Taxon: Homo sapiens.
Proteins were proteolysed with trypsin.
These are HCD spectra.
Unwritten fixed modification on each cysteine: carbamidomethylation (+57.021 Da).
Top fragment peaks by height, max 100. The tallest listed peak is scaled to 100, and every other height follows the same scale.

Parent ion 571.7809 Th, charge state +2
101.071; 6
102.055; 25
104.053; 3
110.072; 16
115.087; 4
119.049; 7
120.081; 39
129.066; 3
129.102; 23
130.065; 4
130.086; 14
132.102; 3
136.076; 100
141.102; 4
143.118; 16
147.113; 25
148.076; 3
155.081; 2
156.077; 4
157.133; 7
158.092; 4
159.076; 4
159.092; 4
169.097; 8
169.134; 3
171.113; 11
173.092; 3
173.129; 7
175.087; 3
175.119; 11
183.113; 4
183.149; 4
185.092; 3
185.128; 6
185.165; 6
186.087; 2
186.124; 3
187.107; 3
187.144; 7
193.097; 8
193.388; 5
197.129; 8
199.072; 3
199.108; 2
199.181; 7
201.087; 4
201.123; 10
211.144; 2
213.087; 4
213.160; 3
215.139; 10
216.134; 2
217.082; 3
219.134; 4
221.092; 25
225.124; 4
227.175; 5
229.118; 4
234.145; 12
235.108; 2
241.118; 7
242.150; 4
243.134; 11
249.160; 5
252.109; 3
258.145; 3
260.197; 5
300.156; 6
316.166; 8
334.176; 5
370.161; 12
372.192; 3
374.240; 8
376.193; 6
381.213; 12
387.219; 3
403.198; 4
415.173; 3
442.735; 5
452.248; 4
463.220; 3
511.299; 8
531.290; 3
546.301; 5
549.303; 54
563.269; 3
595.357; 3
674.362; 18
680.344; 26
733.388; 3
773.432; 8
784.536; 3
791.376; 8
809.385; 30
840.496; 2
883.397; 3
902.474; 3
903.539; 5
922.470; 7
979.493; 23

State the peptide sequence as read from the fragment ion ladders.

The neutral mass calculated from the precursor m/z 571.7809 and charge 2+ is 1141.547 Da.

y ions: C-terminus first, starting mass water plus a proton (19.018):
y1 147.113: +128.095 = K
y2 234.145: +87.032 = S
y3 381.213: +147.068 = F
y4 452.248: +71.035 = A
y5 549.303: +97.055 = P
y6 680.344: +131.041 = M
y7 809.385: +129.041 = a gap consistent with E
y8 922.470: +113.085 = L/I
y9 979.493: +57.023 = G
Going from the last y ion to the whole peptide (MH+): 163.06 = Y

b series from the N-terminal end, starting value H+ (1.007):
b2 221.092: +220.085 = maybe G + Y; order not shown
b3 334.176: +113.084 = L/I
b4 463.220: +129.044 = a gap consistent with E

Partial sequence: YGL[129.044]MPAFSK. Any L could be I.

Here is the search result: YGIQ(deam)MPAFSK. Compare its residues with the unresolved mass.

Q(deam) accounts for the 129.044 gap (calc. 129.043).
The peptide's calculated mass is 1141.548 Da.

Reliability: very strong
Annotated peaks: 104.053 is imm(M) | 120.081 is imm(F) | 129.102 is y1-H2O | 130.086 is y1-NH3 | 136.076 is imm(Y) | 141.102 is int(PA-CO) | 143.118 is int(GI-CO) | 147.113 is y1 | 169.097 is int(PA) | 171.113 is int(GI) | 193.097 is a2 | 215.139 is int(IQ(deam)-CO) | 216.134 is y2-H2O | 221.092 is b2 | 234.145 is y2 | 235.108 is int(FS) | 243.134 is int(IQ(deam)) | 300.156 is int(GIQ(deam)) | 316.166 is b3-H2O | 334.176 is b3 | 381.213 is y3 | 403.198 is int(PAFS) | 452.248 is y4 | 463.220 is b4 | 531.290 is y5-H2O | 549.303 is y5 | 563.269 is p-NH3^2+ | 680.344 is y6 | 791.376 is y7-H2O | 809.385 is y7 | 922.470 is y8 | 979.493 is y9